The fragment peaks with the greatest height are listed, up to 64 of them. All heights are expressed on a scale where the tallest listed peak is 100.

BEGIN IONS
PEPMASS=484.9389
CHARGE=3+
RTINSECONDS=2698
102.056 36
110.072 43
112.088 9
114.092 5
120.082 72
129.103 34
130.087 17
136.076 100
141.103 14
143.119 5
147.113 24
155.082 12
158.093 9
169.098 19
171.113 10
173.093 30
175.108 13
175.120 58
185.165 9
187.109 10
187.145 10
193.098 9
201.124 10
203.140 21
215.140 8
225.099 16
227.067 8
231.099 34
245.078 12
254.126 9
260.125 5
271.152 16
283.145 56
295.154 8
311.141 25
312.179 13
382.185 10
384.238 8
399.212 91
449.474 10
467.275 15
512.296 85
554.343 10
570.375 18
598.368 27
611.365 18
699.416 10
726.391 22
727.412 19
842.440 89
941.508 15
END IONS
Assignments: y1 +R at 175.120 | y2 +H at 312.179 | y3 +S at 399.212 | y4 +I at 512.296 | y5 +V at 611.365 | y6 +D at 726.391 | b2 +NR at 271.152 | b3 +I at 384.238 | b5 +TL at 598.368 | b6 +E at 727.412 | b7 +D at 842.440 | b8 +V at 941.508 | y1-NH3 at 158.093 | y2-NH3 at 295.154 | y3-NH3 at 382.185 | b2-NH3 at 254.126 | b4-H2O at 467.275 | a5 at 570.375 | a6 at 699.416 | int. IT-CO at 187.145 | int. IS at 201.124 | int. IT at 215.140 | int. SH at 225.099 | int. ED-H2O at 227.067 | int. ED at 245.078 | E immonium at 102.056 | H immonium at 110.072 | R-NH3 immonium at 112.088
Rank 1: NRITLEDVISHR
Confidence: very high, 99%
Chemical formula: C61H105N21O20; Calculated mass: 1451.7845 Da; Precursor mass error: +7.1 ppm; Bond coverage: 9 of 11; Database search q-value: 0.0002; From protein: IQ motif containing GTPase activating protein 2 (IQGAP2, F6V6L8); Residues: 837-848; Protein's organism: Equus caballus; Order not fixed by the main ion series: N1-R2, T4-L5

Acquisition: Taxon: Equus caballus. Sample conditions: material: synovial fluid; extract: ProteoMiner depleted. The protease used was trypsin. Analysis was carried out on Q Exactive.